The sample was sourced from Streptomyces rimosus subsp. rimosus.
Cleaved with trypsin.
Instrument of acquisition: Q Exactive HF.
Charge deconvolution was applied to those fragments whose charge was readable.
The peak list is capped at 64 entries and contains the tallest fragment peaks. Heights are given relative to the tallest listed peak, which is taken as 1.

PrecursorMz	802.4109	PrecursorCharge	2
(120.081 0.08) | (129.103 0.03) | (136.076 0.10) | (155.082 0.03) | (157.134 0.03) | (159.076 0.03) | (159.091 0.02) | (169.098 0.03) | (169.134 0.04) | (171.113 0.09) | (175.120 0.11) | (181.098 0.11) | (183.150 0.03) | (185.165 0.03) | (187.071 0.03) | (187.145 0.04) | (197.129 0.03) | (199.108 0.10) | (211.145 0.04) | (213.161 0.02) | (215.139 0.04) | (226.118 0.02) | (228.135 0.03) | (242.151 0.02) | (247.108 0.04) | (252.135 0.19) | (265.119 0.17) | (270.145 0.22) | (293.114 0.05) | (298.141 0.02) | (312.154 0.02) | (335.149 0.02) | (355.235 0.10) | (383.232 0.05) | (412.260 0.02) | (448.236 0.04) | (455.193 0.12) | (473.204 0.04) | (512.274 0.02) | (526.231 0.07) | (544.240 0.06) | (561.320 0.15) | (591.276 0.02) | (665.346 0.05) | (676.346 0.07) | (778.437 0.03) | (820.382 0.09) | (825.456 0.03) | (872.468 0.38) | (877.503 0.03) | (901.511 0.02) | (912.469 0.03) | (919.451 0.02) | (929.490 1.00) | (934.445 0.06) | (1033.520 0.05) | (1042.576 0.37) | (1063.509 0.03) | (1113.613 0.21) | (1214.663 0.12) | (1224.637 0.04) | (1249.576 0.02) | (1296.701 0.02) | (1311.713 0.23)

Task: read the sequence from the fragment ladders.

Precursor m/z = 802.4109, charge = 2+, neutral mass = 1602.807 Da.

For the y series, read from the C-terminus and start from water plus a proton (19.018):
y1 175.120: +156.102 = R
y2 335.149: +160.029 = C(+57.02)
y3 448.236: +113.087 = L/I
y4 561.320: +113.084 = L/I
y5 676.346: +115.026 = D
y7 872.468: +196.122 = perhaps P + V (order unknown)
y8 929.490: +57.022 = G
y9 1042.576: +113.086 = L/I
y10 1113.613: +71.037 = A
y11 1214.663: +101.050 = T
y12 1311.713: +97.050 = P
Gap between the last y ion and the whole peptide (MH+): 292.10 = perhaps E + Y (order unknown)

The steps fix <gap 292.10>PTALG<gap 196.122>DLLC[+57.0215]R, where a mass stands for residues that they leave open. L stands for leucine or isoleucine, which have the same mass.

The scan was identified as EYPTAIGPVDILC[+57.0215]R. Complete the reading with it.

The gap of 292.10 is EY, calculated 292.106.
The gap of 196.122 is PV, calculated 196.121.
Whole peptide: calculated 1602.808 Da, measured 1602.807.

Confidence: 99%
Matched peaks:
m/z 929.490: y8+
m/z 872.468: y7+
m/z 1042.576: y9+
m/z 1311.713: y12+
m/z 270.145: internal-PTA
m/z 1113.613: y10+
m/z 252.135: internal-PTA-H2O
m/z 265.119: a2+
m/z 561.320: y4+
m/z 1214.663: y11+
m/z 175.120: y1+
m/z 181.098: internal-PT-H2O
m/z 136.076: immonium Y
m/z 199.108: internal-PT
m/z 171.113: internal-IG
m/z 676.346: y5+
m/z 544.240: b5-H2O+
m/z 383.232: internal-PTAI
m/z 293.114: b2+
m/z 169.134: internal-PV-CO
m/z 473.204: b4-H2O+
m/z 448.236: y3+
m/z 912.469: y8-NH3+
m/z 155.082: internal-GP
m/z 197.129: internal-PV
m/z 242.151: internal-AIG
m/z 312.154: internal-PVD
m/z 335.149: y2+